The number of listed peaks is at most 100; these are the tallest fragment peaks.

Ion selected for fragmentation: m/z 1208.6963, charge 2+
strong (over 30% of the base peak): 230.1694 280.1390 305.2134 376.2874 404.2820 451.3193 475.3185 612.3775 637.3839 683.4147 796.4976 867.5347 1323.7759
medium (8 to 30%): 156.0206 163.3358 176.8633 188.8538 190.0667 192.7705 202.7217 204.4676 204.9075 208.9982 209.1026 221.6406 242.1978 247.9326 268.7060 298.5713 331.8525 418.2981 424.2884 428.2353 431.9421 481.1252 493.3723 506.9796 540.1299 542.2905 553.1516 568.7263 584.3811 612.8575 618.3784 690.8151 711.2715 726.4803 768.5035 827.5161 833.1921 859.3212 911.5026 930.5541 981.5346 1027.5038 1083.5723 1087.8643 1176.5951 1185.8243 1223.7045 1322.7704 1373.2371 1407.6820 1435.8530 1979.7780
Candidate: [+304.2071]-VAHALAEGLGVIAC[+57.0215]IGEK[+304.2071], very strong, 99%
Modifications: a TMTpro tag on the N-terminus, carbamidomethylation on C14 and a TMTpro tag on K18 | Chemical formula: C95[13C]14H184N24[15N]4O30S | Bond coverage: 11 of 17 | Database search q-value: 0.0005 | From protein: Triosephosphate isomerase (TPI1, P60174) | Residues: 114-131 | Neutral mass: 2415.378 Da
Fragment annotation:
  451.3193 y1
  637.3839 y3
  981.5346 y6
  404.2820 b1
  475.3185 b2
  612.3775 b3
  683.4147 b4
  796.4976 b5
  867.5347 b6
  1223.7045 b10
  1322.7704 b11
  1435.8530 b12
  376.2874 a1
  584.3811 a3
  768.5035 a5
  209.1026 internal-AH
  280.1390 internal-AHA
  305.2134 tag ion
  1323.7759 b11 M+1

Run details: Sample from Homo sapiens. The sample: strain: IMR-90; material: lung fibroblast culture supernatant (secretome); method: TMT multiplexed, Orbitrap Fusion Lumos; extract: tryptic peptides. Cleaved with trypsin.